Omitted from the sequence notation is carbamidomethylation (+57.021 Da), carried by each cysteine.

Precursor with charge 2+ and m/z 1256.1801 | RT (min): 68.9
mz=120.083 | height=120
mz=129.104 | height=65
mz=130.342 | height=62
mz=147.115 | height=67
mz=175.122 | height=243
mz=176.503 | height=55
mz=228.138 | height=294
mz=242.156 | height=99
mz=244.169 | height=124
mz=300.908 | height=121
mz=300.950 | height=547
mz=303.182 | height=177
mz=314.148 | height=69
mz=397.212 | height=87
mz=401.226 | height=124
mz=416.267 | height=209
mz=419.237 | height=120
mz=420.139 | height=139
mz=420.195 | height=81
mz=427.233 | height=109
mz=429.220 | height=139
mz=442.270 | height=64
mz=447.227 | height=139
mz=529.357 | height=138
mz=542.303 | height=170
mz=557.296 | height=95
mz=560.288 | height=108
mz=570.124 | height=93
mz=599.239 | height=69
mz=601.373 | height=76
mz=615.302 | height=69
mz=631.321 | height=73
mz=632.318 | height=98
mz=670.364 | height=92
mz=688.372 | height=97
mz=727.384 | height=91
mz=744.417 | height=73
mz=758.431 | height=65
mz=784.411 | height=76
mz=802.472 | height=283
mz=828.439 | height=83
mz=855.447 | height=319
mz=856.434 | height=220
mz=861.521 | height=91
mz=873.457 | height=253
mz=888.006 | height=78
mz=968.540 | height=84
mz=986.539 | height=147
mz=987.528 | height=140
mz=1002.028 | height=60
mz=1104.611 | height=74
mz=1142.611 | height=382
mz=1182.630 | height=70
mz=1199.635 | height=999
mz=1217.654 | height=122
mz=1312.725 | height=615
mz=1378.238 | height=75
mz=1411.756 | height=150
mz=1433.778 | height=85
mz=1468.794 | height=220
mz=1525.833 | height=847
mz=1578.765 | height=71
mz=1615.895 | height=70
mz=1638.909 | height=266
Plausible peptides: {"EIGFLQNAIGGVLGPQDSWLLQR": 0.90}
Mods: none; Elemental formula: C114H179N31O33; Precursor mass error: +7.0 ppm; Matched intensity: 66%; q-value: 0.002
Explained peaks:
mz=120.083 | height=120 | ion=F immonium
mz=129.104 | height=65 | ion=?
mz=130.342 | height=62 | ion=?
mz=147.115 | height=67 | ion=?
mz=175.122 | height=243 | ion=y1
mz=176.503 | height=55 | ion=?
mz=228.138 | height=294 | ion=int(IGG)
mz=242.156 | height=99 | ion=?
mz=244.169 | height=124 | ion=?
mz=300.908 | height=121 | ion=?
mz=300.950 | height=547 | ion=?
mz=303.182 | height=177 | ion=y2
mz=314.148 | height=69 | ion=int(QNA)
mz=397.212 | height=87 | ion=?
mz=401.226 | height=124 | ion=?
mz=416.267 | height=209 | ion=y3
mz=419.237 | height=120 | ion=?
mz=420.139 | height=139 | ion=?
mz=420.195 | height=81 | ion=?
mz=427.233 | height=109 | ion=int(LQNA)
mz=429.220 | height=139 | ion=b4-H2O
mz=442.270 | height=64 | ion=?
mz=447.227 | height=139 | ion=b4
mz=529.357 | height=138 | ion=y4
mz=542.303 | height=170 | ion=b5-H2O
mz=557.296 | height=95 | ion=?
mz=560.288 | height=108 | ion=?
mz=570.124 | height=93 | ion=?
mz=599.239 | height=69 | ion=?
mz=601.373 | height=76 | ion=?
mz=615.302 | height=69 | ion=?
mz=631.321 | height=73 | ion=?
mz=632.318 | height=98 | ion=?
mz=670.364 | height=92 | ion=b6-H2O
mz=688.372 | height=97 | ion=b6
mz=727.384 | height=91 | ion=?
mz=744.417 | height=73 | ion=?
mz=758.431 | height=65 | ion=?
mz=784.411 | height=76 | ion=b7-H2O
mz=802.472 | height=283 | ion=y6
mz=828.439 | height=83 | ion=?
mz=855.447 | height=319 | ion=b8-H2O
mz=856.434 | height=220 | ion=b8-NH3
mz=861.521 | height=91 | ion=?
mz=873.457 | height=253 | ion=b8
mz=888.006 | height=78 | ion=?
mz=968.540 | height=84 | ion=b9-H2O
mz=986.539 | height=147 | ion=b9
mz=987.528 | height=140 | ion=?
mz=1002.028 | height=60 | ion=?
mz=1104.611 | height=74 | ion=?
mz=1142.611 | height=382 | ion=y9
mz=1182.630 | height=70 | ion=b12-NH3
mz=1199.635 | height=999 | ion=b12
mz=1217.654 | height=122 | ion=?
mz=1312.725 | height=615 | ion=b13
mz=1378.238 | height=75 | ion=?
mz=1411.756 | height=150 | ion=y12
mz=1433.778 | height=85 | ion=?
mz=1468.794 | height=220 | ion=y13
mz=1525.833 | height=847 | ion=y14
mz=1578.765 | height=71 | ion=?
mz=1615.895 | height=70 | ion=?
mz=1638.909 | height=266 | ion=y15

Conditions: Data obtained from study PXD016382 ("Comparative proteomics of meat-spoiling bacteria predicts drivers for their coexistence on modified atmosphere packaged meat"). Conditions of this sample: material: bacterial cells; medium: meat simulation medium; time: exponential growth phase. Protein digestion was performed with trypsin. Data were collected with HCD fragmentation on Q Exactive HF-X.